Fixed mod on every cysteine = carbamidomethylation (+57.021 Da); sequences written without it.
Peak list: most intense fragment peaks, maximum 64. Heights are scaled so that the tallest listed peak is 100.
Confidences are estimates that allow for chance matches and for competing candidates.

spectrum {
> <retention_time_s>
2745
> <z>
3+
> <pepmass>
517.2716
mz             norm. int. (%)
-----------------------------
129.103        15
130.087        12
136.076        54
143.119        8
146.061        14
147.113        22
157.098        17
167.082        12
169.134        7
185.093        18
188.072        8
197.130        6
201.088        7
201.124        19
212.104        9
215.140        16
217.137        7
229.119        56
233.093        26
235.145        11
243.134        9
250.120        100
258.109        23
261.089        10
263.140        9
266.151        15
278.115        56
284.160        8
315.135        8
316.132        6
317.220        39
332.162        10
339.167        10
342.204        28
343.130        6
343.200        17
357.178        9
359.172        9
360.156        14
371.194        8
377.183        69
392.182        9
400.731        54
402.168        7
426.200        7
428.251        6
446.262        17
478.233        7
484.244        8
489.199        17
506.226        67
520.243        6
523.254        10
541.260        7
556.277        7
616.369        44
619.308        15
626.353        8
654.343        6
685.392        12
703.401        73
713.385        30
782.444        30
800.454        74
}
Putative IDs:
1. NYVEIMPSVAEGIK (confidence 99%)
Monoisotopic mass: 1548.7858 Da; Intensity explained: 85%; Bonds covered: 10 of 13; Protein: Protein Wnt-3a (WNT3A, P56704); Protein's organism: Homo sapiens; Stretches of unproven order: N1-Y2, V9-A10, G12-I13
Fragment assignments:
250.120,a(2)
800.454,y(8)
703.401,y(7)
377.183,b(3)
506.226,b(4)
229.119,internal-VE
278.115,b(2)
136.076,imm. Y
400.731,y(8)²⁺
616.369,y(6)
317.220,y(3)
782.444,y(8)-H2O
342.204,internal-VEI
258.109,internal-AEG
147.113,y(1)
201.124,internal-VE-CO
185.093,internal-PS
489.199,b(4)-NH3
343.200,y(7)-H2O²⁺
446.262,y(4)
157.098,internal-PS-CO
215.140,internal-EI-CO
266.151,internal-PSV-H2O
129.103,y(1)-H2O
619.308,b(5)
360.156,b(3)-NH3
167.082,internal-PS-H2O
685.392,y(7)-H2O
130.087,y(1)-NH3
235.145,internal-YV-CO
261.089,b(2)-NH3
243.134,internal-EI
392.182,internal-YVE
263.140,internal-YV
357.178,internal-VAEG
359.172,b(3)-H2O
284.160,internal-PSV
371.194,internal-AEGI
484.244,internal-PSVAE
541.260,internal-PSVAEG
478.233,a(4)
201.088,internal-AE
316.132,internal-MPS
428.251,y(4)-H2O

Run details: organism=Homo sapiens. Protease: trypsin. The technique used to fragment the peptides was HCD.